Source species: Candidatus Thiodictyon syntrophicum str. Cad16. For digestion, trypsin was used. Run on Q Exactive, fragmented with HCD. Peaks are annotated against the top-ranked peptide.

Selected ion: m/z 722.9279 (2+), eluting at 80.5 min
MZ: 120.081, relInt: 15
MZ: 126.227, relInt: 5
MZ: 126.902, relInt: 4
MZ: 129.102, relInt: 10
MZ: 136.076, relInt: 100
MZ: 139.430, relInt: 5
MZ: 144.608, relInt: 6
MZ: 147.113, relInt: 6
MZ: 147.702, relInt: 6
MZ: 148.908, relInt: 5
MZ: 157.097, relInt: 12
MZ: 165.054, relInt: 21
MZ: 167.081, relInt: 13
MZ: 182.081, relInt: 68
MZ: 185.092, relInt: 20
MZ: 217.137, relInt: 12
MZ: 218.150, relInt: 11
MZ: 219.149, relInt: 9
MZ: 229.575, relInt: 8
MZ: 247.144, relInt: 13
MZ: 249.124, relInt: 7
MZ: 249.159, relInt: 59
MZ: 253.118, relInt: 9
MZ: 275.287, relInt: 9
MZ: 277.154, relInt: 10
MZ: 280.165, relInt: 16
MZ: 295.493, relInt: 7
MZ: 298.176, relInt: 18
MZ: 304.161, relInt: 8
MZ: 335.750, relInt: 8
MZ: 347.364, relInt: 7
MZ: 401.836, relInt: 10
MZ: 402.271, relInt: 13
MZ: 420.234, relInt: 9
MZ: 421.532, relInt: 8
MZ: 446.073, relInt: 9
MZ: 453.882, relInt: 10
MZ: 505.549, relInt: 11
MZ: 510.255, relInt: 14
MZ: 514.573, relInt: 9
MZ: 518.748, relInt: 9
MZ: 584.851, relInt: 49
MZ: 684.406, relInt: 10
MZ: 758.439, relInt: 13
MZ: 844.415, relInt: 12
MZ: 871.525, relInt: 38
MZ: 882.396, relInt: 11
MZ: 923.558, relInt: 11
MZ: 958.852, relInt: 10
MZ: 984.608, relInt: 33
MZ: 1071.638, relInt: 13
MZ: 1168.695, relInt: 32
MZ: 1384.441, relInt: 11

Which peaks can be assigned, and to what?
147.113: y1, 218.150: y2, 402.271: y4, 758.439: y7, 871.525: y8, 984.608: y9, 1071.638: y10, 1168.695: y11, 584.851: y11^2, 277.154: b2, 129.102: y1-H2O, 249.159: a2, 157.097: internal PS-CO, 167.081: internal PS-H2O, 185.092: internal PS, 280.165: internal PSI-H2O, 298.176: internal PSI, 136.076: imm. Y

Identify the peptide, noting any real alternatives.
LYPSILEQVAIAK
Certainty: 0.99

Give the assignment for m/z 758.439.
The m/z 758.439 peak is y7, meaning the last 7 residues (EQVAIAK), charge 1+.